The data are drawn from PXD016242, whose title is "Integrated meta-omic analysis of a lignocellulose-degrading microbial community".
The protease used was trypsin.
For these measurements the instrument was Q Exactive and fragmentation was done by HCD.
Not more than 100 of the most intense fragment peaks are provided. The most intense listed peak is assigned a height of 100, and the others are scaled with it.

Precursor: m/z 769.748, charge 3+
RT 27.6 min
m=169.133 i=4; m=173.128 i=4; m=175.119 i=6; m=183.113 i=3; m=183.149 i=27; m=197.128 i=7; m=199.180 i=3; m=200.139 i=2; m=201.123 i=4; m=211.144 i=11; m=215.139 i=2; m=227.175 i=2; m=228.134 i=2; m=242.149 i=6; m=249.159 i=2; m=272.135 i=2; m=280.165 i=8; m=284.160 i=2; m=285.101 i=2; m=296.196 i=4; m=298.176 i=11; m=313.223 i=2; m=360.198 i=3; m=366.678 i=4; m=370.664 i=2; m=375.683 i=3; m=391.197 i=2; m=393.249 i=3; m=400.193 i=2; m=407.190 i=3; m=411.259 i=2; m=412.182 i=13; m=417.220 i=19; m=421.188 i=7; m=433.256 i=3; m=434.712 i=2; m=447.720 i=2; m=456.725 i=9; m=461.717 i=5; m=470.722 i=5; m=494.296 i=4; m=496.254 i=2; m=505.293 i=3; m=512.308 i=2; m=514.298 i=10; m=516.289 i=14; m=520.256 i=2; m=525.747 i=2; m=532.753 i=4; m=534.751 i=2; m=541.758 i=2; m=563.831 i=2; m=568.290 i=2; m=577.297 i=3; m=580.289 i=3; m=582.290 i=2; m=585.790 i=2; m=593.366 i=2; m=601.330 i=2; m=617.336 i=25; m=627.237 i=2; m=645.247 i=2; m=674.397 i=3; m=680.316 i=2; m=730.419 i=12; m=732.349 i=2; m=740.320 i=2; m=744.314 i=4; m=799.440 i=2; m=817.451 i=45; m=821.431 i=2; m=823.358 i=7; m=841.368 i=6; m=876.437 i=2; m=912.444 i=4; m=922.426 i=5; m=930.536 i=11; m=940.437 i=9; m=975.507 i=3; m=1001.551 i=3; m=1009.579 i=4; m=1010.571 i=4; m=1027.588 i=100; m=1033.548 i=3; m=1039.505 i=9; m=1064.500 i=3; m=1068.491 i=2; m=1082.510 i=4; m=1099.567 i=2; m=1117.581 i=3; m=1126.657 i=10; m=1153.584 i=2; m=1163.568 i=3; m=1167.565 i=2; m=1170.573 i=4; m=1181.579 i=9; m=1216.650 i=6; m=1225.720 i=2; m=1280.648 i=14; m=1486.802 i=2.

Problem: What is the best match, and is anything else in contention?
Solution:
  AGIPVVHM(+15.99)C(+57.02)TVVPISLTVGANR (confident)

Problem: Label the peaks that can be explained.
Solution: y10 = 1027.588 | y8 = 817.451 | int. IP-CO = 183.149 | y6 = 617.336 | y4 = 417.220 | y5 = 516.289 | b12 = 1280.648 | y7 = 730.419 | int. IP = 211.144 | y9 = 930.536 | int. PIS = 298.176 | y10++ = 514.298 | y11 = 1126.657 | b11 = 1181.579 | int. PIS-H2O = 280.165 | int. PV = 197.128 | y1 = 175.119 | b3 = 242.149 | b12-CH4SO = 1216.650 | int. PVV = 296.196 | int. TV = 201.123 | int. PV-CO = 169.133 | b10-H2O++ = 532.753 | b10 = 1082.510 | y10-H2O = 1009.579 | int. TV-CO = 173.128 | int. PVVH = 433.256 | b10-H2O = 1064.500 | b11-CH4SO = 1117.581 | b11-H2O = 1163.568 | y19++ = 1033.548 | b7 = 674.397 | int. TV-H2O = 183.113 | int. PVVHM(+15.99) = 580.289 | y3 = 360.198 | y19-CH4SO++ = 1001.551 | y10-H2O++ = 505.293 | y4-NH3 = 400.193 | y2-NH3 = 272.135 | b10++ = 541.758 | y12 = 1225.720 | b11-H2O++ = 582.290 | int. VGA = 228.134 | int. PVVHM(+15.99)C(+57.02) = 740.320 | y11++ = 563.831 | int. PISLT = 512.308 | b8 = 821.431 | y8-H2O = 799.440 | a11 = 1153.584 | int. HM(+15.99) = 285.101 | int. LT = 215.139 | int. PISL = 411.259 | y14 = 1486.802

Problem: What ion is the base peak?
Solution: The signal at m/z 1027.588 is annotated y10: the last 10 residues (PISLTVGANR), charge 1+.

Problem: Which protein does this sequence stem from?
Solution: Selenoprotein B, glycine/betaine/sarcosine/D-proline reductase family (SAMN05660923_01938, A0A1H2ZZK4, Tepidimicrobium xylanilyticum), residues 8 to 29.

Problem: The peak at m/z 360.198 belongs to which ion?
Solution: m/z 360.198 is due to y3, that is, the last 3 residues (ANR), charge 1+.

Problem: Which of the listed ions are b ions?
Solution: b3, b7, b8, b10, b11 and b12.